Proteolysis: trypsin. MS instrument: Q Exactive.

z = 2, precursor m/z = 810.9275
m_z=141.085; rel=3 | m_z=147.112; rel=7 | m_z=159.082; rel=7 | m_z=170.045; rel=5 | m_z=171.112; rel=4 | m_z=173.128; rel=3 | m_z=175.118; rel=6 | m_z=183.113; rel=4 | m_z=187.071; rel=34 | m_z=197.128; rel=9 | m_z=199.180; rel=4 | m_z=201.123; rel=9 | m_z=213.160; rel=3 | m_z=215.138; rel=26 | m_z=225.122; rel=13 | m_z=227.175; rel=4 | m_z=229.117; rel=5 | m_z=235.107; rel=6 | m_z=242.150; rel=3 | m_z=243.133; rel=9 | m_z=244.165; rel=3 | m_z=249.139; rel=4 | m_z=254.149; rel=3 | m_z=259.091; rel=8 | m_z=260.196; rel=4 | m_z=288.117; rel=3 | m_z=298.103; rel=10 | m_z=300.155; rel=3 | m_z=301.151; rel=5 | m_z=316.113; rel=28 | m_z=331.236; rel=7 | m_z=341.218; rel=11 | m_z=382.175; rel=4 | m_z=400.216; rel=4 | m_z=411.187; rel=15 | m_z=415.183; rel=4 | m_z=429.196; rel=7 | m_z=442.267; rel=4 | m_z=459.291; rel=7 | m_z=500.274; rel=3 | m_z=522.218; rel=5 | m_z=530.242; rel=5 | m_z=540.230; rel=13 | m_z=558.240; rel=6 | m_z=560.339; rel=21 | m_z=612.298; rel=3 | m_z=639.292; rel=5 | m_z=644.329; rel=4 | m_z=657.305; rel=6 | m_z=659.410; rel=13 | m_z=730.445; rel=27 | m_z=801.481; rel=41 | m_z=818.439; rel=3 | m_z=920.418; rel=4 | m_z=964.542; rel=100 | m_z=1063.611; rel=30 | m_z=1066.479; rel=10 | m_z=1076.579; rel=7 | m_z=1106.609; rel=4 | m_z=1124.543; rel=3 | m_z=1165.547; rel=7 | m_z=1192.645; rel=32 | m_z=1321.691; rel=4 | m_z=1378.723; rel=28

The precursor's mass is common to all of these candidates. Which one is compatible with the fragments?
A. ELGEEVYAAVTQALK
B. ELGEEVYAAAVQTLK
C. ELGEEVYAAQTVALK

A

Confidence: 0.99
Ion assignments:
147.112,y1
171.112,internal LG
173.128,internal VT-CO
183.113,internal VT-H2O
187.071,internal GE
201.123,internal VT
215.138,a2
225.122,b2-H2O
229.117,internal EV
235.107,internal YA
242.150,internal AAV
243.133,b2
259.091,internal EE
260.196,y2
298.103,internal GEE-H2O
300.155,b3
301.151,internal TQA
316.113,internal GEE
331.236,y3
400.216,internal AVTQ
411.187,b4-H2O
415.183,internal GEEV
429.196,b4
442.267,y4-NH3
459.291,y4
530.242,a5
540.230,b5-H2O
558.240,b5
560.339,y5
639.292,b6-H2O
657.305,b6
659.410,y6
730.445,y7
801.481,y8
964.542,y9
1063.611,y10
1192.645,y11
1321.691,y12
1378.723,y13